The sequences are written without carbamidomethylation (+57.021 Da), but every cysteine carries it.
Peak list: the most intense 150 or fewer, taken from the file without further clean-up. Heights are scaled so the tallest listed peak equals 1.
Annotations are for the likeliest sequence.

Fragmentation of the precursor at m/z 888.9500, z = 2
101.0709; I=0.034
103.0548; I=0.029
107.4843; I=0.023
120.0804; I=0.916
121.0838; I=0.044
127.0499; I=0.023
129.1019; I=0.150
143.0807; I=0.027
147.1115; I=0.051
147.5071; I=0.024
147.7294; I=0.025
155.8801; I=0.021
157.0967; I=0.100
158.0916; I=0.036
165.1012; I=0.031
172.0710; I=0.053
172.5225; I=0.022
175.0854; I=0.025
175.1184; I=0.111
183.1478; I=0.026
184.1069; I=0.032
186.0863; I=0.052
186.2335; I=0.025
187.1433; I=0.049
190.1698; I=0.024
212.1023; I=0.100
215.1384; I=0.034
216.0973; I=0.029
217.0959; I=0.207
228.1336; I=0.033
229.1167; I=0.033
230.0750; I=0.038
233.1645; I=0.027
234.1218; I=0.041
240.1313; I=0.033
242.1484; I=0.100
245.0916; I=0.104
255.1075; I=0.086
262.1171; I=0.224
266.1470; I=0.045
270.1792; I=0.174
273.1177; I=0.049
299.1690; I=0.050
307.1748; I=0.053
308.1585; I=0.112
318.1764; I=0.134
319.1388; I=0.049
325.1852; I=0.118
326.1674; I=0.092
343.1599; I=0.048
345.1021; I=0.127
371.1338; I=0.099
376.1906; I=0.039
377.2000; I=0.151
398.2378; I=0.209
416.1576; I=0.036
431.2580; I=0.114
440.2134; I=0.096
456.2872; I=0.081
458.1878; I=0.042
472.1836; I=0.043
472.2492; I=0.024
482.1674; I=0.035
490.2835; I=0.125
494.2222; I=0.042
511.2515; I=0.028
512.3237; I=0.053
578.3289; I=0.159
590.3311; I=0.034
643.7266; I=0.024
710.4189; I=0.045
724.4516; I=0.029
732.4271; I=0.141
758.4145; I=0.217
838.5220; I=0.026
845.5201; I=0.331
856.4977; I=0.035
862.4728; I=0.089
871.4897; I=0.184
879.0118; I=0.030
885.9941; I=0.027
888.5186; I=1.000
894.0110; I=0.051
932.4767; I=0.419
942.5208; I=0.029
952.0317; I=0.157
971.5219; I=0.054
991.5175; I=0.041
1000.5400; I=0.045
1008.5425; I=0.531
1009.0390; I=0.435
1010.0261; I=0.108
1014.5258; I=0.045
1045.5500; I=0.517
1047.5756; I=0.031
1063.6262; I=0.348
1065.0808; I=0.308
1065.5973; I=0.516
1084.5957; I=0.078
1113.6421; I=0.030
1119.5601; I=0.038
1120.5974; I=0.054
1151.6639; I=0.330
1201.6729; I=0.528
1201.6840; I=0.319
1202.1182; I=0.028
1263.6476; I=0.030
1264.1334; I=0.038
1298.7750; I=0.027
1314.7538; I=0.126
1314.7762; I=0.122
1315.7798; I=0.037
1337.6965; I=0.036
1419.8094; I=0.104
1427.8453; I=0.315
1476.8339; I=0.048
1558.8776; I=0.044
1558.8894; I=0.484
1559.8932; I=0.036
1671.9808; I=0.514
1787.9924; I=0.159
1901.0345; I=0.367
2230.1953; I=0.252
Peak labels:
mz,ion
147.1115,y1 +K
318.1764,y3 +GN
431.2580,y4 +L
578.3289,y5 +F
862.4728,y8 +GQV
1119.5601,y10 +EQ
1337.6965,y12 +AF
212.1023,b2 +NP
325.1852,b3 +L
440.2134,b4 +D
511.2515,b5 +A
129.1019,y1-H2O
307.1748,b3-H2O
308.1585,b3-NH3
494.2222,b5-NH3
184.1069,a2
101.0709,immonium Q
120.0804,immonium F
121.0838,immonium F+i
Top candidate: NPLDAFEQGQVFLGNK (98%)
Modifications: none; Calculated mass: 1775.8842 Da; Precursor error: +0.7 ppm; Protein match: Arf-GAP with dual PH domain-containing protein 2 (ADAP2, Q9NPF8); Position in protein: 292-307

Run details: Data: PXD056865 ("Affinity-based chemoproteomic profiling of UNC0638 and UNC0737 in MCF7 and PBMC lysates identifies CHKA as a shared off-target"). Sample from Homo sapiens. Conditions of this sample: strain: peripheral blood mononuclear cells; material: whole cell lysate; extract: affinity pull-down on immobilised UNC0965 (biotinylated UNC0638). The enzyme used for digestion was trypsin. Spectrometer: Q Exactive. The software merged each recognised isotope cluster into one peak at charge 1.